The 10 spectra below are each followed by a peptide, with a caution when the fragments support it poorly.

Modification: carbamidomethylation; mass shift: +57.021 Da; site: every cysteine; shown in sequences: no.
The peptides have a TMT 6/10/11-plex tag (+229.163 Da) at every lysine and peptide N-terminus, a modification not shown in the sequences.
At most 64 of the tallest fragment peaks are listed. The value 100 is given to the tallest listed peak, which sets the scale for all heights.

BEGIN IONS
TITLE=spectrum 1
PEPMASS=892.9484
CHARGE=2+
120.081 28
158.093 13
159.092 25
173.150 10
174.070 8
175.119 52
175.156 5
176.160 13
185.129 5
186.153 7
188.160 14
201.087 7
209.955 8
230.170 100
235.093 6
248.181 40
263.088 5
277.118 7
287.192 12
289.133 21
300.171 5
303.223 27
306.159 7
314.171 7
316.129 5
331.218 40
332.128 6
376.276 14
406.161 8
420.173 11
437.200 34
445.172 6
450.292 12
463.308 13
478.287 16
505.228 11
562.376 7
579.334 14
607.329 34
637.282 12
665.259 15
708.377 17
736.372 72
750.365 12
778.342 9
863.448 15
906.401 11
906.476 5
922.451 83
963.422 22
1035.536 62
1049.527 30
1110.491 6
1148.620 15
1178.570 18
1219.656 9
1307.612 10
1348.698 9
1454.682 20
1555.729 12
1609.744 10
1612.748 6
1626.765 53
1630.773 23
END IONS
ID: TFEEWLLAEMMR, near certain, 99%
Assignments:
120.08,immonium F
158.09,y1-17
159.09,immonium W
175.12,y1
185.13,int LA
201.09,int AE
230.17,tag ion
235.09,int MM-28
263.09,int MM
277.12,int FE
289.13,y2-17
300.17,int WL
303.22,a1
306.16,y2
314.17,int LAE
316.13,int EW
331.22,b1
332.13,int AEM
406.16,int FEE
420.17,y3-17
437.20,y3
445.17,int EEW
450.29,a2
478.29,b2
579.33,a3
607.33,b3
637.28,y5
708.38,a4
736.37,b4
750.37,y6
863.45,y7
922.45,b5
1035.54,b6
1049.53,y8
1148.62,b7
1178.57,y9
1219.66,b8
1307.61,y10
1348.70,b9
1454.68,y11

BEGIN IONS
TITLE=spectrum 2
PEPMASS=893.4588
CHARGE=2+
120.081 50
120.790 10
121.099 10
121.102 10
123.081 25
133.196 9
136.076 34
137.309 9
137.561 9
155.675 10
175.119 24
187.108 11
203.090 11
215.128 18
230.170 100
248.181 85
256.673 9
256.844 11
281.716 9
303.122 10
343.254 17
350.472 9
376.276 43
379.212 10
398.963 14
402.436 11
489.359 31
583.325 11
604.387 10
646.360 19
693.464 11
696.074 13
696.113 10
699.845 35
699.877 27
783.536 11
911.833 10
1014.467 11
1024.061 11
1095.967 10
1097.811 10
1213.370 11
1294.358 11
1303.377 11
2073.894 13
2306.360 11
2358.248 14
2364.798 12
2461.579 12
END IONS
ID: unknown

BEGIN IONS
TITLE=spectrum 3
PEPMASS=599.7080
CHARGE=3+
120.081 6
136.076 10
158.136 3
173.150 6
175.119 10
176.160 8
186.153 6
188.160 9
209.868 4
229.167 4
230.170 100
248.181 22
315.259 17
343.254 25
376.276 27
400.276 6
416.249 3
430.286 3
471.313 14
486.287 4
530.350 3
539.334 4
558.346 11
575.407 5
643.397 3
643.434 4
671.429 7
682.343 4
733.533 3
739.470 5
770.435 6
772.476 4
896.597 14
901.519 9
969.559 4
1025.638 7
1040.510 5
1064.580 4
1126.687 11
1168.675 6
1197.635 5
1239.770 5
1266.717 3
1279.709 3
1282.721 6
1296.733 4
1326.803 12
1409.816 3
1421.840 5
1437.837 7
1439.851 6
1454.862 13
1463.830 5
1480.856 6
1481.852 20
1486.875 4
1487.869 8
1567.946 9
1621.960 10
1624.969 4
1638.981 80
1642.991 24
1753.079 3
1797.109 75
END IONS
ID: LSQIEYTKK, toss-up, 60% / LSQIETYKK, long shot, 20%
Assignments, taking the likeliest candidate:
136.08,immonium Y
230.17,tag ion
315.26,a1
343.25,b1
376.28,y1
430.29,b2
530.35,a3
558.35,b3
643.43,a4
671.43,b4
733.53,y2
1064.58,b7
1126.69,y5
1239.77,y6
1421.84,b8
1437.84,y8-17
1454.86,y8
1797.11,precursor

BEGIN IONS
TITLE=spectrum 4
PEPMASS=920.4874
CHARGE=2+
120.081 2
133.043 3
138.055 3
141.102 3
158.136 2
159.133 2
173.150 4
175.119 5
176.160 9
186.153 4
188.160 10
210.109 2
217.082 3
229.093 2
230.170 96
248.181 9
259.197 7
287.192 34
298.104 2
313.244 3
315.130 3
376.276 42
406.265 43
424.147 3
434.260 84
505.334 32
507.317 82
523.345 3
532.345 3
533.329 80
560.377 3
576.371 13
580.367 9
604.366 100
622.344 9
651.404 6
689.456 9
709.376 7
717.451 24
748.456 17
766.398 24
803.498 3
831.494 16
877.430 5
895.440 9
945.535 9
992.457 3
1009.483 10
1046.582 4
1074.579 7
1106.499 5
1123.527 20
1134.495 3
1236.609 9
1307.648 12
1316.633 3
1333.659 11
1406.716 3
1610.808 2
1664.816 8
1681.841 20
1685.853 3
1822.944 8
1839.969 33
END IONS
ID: unknown

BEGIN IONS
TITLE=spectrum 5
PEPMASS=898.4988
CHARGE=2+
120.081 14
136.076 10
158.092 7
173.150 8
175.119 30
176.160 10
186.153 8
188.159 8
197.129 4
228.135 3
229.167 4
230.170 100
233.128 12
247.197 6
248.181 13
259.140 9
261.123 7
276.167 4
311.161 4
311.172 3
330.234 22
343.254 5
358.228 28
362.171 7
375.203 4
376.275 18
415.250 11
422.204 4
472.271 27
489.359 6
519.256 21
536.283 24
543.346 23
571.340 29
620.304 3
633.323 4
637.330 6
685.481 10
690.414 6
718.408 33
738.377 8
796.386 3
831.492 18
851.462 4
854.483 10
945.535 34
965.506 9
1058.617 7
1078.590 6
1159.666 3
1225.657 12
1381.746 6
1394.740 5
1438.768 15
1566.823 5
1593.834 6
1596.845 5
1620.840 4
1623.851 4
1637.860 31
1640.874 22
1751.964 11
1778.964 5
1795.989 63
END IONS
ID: NQVFLALSTAAEFR, likely, 70% / QNVFLALSTAAEFR, long shot, 10%
Assignments, taking the likeliest candidate:
120.08,immonium F
158.09,y1-17
175.12,y1
230.17,tag ion
375.20,int QVF
472.27,b2
543.35,a3
571.34,b3
690.41,a4
718.41,b4
831.49,b5
965.51,y9
1078.59,y10
1225.66,y11
1795.99,precursor

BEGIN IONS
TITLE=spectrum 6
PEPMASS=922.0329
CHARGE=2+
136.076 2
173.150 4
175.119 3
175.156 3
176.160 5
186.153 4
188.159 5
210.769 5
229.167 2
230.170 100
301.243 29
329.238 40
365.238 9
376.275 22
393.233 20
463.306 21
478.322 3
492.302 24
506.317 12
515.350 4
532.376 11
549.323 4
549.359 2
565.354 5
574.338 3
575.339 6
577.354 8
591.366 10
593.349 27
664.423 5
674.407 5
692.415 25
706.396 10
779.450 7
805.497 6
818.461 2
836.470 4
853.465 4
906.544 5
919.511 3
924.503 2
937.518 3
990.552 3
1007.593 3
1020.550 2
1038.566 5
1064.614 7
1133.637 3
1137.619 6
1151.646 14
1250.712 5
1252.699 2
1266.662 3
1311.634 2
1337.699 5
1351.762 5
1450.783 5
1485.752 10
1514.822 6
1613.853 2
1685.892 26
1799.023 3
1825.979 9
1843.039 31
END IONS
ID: no reliable match

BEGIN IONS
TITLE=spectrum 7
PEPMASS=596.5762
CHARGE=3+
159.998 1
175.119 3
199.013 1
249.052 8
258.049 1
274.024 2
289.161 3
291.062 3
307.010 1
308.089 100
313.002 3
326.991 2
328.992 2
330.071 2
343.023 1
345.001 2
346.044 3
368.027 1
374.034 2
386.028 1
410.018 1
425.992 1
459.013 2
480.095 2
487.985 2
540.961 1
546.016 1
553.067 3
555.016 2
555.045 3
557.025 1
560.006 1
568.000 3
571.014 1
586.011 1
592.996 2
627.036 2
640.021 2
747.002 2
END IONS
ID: unknown

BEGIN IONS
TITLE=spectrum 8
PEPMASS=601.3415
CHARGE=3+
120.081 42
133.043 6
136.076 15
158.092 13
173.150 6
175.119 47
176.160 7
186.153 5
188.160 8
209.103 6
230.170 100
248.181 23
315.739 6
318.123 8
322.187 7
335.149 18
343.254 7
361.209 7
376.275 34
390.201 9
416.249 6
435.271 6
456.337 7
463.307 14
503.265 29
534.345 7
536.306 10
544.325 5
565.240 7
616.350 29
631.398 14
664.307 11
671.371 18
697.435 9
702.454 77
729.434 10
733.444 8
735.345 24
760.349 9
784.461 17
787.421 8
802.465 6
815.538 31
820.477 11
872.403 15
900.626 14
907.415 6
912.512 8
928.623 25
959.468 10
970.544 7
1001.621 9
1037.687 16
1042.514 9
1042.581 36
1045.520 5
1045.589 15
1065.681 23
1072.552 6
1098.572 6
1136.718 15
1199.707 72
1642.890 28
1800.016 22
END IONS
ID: no confident match

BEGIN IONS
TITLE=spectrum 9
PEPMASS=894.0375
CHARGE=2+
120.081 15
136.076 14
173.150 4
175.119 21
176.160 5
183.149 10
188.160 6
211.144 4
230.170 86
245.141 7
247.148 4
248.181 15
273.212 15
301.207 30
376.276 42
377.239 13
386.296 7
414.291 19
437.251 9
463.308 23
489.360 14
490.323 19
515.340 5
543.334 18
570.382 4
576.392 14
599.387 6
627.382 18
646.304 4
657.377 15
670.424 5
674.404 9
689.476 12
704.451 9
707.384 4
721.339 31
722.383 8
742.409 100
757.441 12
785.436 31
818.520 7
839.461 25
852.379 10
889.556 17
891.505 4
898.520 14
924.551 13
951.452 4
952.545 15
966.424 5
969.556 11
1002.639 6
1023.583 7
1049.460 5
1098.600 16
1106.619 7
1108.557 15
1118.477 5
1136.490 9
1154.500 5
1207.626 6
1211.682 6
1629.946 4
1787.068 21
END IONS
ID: unassigned

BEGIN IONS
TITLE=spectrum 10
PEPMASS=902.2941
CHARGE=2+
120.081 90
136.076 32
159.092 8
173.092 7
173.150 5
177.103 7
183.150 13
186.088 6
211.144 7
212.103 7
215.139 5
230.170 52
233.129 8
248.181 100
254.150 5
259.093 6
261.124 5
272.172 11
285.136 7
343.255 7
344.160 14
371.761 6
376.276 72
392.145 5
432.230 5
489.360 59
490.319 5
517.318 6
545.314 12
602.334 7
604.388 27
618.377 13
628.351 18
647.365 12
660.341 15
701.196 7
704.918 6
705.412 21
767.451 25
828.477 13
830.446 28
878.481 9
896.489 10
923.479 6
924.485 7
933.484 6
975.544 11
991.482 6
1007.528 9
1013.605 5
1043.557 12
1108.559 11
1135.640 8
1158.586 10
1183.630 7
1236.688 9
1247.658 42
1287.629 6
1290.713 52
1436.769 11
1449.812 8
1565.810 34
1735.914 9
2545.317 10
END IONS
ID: unidentified

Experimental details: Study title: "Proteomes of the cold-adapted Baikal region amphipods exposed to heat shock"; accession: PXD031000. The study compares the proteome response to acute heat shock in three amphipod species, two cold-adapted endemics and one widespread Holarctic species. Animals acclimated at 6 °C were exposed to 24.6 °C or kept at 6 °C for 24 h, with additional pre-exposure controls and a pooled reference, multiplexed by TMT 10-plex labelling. The enzyme used for digestion was trypsin. Analysis was carried out on Q Exactive. These are deconvoluted peaks, so an ion of higher charge, the precursor included, can appear at its 1+ m/z.